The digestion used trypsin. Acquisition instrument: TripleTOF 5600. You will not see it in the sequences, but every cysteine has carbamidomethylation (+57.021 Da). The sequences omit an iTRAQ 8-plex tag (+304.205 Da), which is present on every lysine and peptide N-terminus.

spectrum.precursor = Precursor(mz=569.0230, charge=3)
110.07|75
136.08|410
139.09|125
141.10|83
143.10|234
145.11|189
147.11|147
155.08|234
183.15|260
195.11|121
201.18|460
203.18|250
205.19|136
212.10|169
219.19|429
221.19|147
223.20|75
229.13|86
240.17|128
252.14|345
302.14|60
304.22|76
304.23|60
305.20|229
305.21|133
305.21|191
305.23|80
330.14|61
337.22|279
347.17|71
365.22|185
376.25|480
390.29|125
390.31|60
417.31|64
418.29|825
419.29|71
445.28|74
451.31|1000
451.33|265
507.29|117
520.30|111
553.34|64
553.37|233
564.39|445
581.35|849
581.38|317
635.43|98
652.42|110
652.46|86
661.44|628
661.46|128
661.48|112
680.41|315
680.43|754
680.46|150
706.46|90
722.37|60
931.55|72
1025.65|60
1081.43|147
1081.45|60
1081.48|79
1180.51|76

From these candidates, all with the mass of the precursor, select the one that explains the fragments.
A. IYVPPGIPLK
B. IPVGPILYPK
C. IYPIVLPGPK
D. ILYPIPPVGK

Answer: A (IYVPPGIPLK). Totals of matched b and y ions: 8 for A, 2 for B, 3 for C and 3 for D.

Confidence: secure
Annotation: 451.31 -> y1 +K, 564.39 -> y2 +L, 661.46 -> y3 +P, 1025.65 -> y7, 418.29 -> b1 +I, 581.35 -> b2 +Y, 680.43 -> b3 +V, 931.55 -> b6 +PPG, 390.29 -> a1, 553.37 -> a2, 652.42 -> a3, 252.14 -> internal PPG, 365.22 -> internal PPGI, 136.08 -> Imm-Y, 305.21 -> whole tag, 419.29 -> b1 iso1